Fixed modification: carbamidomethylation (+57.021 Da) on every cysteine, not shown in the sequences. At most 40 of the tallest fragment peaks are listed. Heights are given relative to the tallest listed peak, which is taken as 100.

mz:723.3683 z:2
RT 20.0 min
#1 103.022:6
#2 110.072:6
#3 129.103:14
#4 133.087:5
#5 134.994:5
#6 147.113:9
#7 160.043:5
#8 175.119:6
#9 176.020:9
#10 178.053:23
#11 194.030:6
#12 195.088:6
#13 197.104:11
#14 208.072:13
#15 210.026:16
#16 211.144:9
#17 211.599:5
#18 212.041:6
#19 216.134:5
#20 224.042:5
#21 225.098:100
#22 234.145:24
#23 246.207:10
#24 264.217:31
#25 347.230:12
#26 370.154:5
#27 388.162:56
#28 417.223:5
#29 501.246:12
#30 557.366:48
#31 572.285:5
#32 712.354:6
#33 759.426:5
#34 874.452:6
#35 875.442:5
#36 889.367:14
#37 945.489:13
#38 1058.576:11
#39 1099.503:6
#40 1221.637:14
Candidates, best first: {"SHYLADSDPLISK": "confident"}
Formula: C64H100N16O22
Calculated monoisotopic mass: 1444.7198 Da
Share of listed intensity explained: 69%
Bonds covered: 9 of 12
Protein match: Actin-binding LIM protein 3 (ABLIM3, O94929)
Protein positions: 570-582
Taxon: Homo sapiens
Neutral mass: 1444.722 Da
Residues whose order the peaks leave open: S1-H2, S7-D8, P9-L10
Annotated peaks: 225.098 is b2+, 388.162 is b3+, 557.366 is y5+, 234.145 is y2+, 889.367 is b8+, 1221.637 is y11+, 129.103 is y1-H2O+, 945.489 is y9+, 501.246 is b4+, 347.230 is y3+, 197.104 is a2+, 1058.576 is y10+, 211.144 is internal-PL, 147.113 is y1+, 874.452 is y8+, 110.072 is imm(H), 1099.503 is b10+, 370.154 is b3-H2O+, 572.285 is b5+, 216.134 is y2-H2O+, 759.426 is y7+

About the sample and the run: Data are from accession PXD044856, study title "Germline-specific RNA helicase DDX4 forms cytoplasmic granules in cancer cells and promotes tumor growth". Taxonomy: Homo sapiens. Immunoprecipitation with anti-DDX4 or control IgG; peptides separated on a 15 cm C18 nano-column with a 40 min gradient on Easy-nLC1200 coupled to Q Exactive HF, data-dependent top-10 HCD. Experimental condition: treatment: anti-DDX4 immunoprecipitation; extract: immunoprecipitate. Cleaved with trypsin. Fragmentation technique: HCD.